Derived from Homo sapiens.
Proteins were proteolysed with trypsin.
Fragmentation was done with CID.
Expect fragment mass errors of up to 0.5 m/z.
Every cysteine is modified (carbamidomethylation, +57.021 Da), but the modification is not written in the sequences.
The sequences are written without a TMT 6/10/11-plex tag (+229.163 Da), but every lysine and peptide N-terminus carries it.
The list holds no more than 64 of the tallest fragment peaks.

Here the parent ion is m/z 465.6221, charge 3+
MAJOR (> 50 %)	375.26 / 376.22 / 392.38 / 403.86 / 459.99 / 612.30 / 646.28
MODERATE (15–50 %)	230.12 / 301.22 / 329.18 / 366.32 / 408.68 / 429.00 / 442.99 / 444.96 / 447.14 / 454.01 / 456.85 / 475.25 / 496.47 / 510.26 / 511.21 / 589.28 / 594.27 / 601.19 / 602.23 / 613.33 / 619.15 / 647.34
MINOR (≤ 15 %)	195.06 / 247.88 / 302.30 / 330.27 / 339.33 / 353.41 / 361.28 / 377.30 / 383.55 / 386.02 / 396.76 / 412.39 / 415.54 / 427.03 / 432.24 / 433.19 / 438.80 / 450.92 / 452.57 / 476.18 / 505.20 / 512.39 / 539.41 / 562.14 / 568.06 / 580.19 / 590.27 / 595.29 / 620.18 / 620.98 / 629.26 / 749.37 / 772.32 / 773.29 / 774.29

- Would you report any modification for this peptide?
  No.

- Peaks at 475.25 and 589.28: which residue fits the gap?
  Here the gap is 114.03, a match for asparagine (N) with its residue mass of 114.04.

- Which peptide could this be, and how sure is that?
  APITHGNVK (0.99)

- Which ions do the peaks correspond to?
  m/z 376.22: y(1)
m/z 475.25: y(2)
m/z 589.28: y(3)
m/z 646.28: y(4)
m/z 392.38: y(5)²⁺
m/z 442.99: y(6)²⁺
m/z 301.22: b(1)
m/z 511.21: b(3)
m/z 612.30: b(4)
m/z 749.37: b(5)
m/z 375.26: b(5)²⁺
m/z 403.86: b(6)²⁺
m/z 510.26: b(8)²⁺
m/z 629.26: y(4)-NH3
m/z 594.27: b(4)-H2O
m/z 366.32: b(5)-H2O²⁺
m/z 377.30: y(1) M+1
m/z 476.18: y(2) M+1
m/z 512.39: b(3) M+1
m/z 590.27: y(3) M+1
m/z 595.29: b(4)-H2O M+1
m/z 613.33: b(4) M+1
m/z 647.34: y(4) M+1

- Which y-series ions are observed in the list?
  y1, y2, y3, y4, y5 and y6.

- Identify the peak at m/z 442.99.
  You are looking at y(6)²⁺ at m/z 442.99, which corresponds to the last 6 residues (THGNVK), charge 2+.

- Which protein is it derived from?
  Inactive tyrosine-protein kinase PEAK1 (PEAK1, Q9H792), residues 36 to 44.